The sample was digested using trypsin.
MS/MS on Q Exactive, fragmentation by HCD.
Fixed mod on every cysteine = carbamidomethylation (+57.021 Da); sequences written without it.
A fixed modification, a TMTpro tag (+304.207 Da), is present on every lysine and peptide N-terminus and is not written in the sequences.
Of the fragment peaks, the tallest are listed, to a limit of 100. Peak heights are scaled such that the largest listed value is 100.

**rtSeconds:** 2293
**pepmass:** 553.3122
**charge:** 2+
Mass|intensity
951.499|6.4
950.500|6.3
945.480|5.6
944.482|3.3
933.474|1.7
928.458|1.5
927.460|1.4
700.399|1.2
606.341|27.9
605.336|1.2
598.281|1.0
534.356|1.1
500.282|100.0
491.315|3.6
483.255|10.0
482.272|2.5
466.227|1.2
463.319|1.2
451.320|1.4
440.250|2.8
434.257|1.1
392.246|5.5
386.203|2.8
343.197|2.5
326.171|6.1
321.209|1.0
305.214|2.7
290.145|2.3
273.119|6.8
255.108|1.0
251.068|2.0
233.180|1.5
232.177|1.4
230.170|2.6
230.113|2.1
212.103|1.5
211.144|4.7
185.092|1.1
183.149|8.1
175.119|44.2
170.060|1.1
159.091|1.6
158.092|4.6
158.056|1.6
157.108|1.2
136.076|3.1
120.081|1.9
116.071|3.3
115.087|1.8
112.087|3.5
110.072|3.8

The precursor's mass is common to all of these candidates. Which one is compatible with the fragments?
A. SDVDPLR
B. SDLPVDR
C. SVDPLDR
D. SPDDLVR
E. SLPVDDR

SVDPLDR, choice C.

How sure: fairly confident, 95%
Annotation: {"500.28": "y4", "175.12": "y1", "606.34": "b3", "483.26": "y4-NH3", "183.15": "internal PL-CO", "273.12": "y2-NH3", "326.17": "internal DPL", "392.25": "b1", "211.14": "internal PL", "158.09": "y1-NH3", "491.32": "b2", "112.09": "R-NH3 immonium", "386.20": "y3-NH3", "305.21": "tag ion", "482.27": "y4-H2O", "290.15": "y2", "157.11": "y1-H2O", "463.32": "a2", "598.28": "y5-NH3"}